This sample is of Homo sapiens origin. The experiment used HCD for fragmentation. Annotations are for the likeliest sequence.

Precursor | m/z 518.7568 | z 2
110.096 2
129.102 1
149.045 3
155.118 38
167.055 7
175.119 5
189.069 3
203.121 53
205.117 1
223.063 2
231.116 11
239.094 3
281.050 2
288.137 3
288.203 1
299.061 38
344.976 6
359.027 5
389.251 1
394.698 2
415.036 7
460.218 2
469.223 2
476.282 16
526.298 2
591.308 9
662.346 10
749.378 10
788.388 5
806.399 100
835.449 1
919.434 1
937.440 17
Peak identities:
175.119	y1+
189.069	internal MG
203.121	a2+
231.116	b2+
288.137	b3+
288.203	y2+
389.251	y3+
394.698	y8-H2O++
460.218	y9-H2O++
469.223	y9++
476.282	y4+
591.308	y5+
662.346	y6+
749.378	y7+
788.388	y8-H2O+
806.399	y8+
919.434	y9-H2O+
937.440	y9+
Match: VMGSAN(+0.98)STLR [near certain, 99%]
Modified residues: deamidation on N6
Formula: C41H73N13O16S
Theoretical neutral mass: 1035.5019 Da
Precursor mass error: -2.7 ppm
Matched intensity: 68%
Backbone bonds with an ion: 9 of 9
Protein: G-protein coupled receptor family C group 5 member C (GPRC5C, Q9NQ84)
Protein positions: 400-409
Organism: Homo sapiens
Measured neutral mass: 1035.499 Da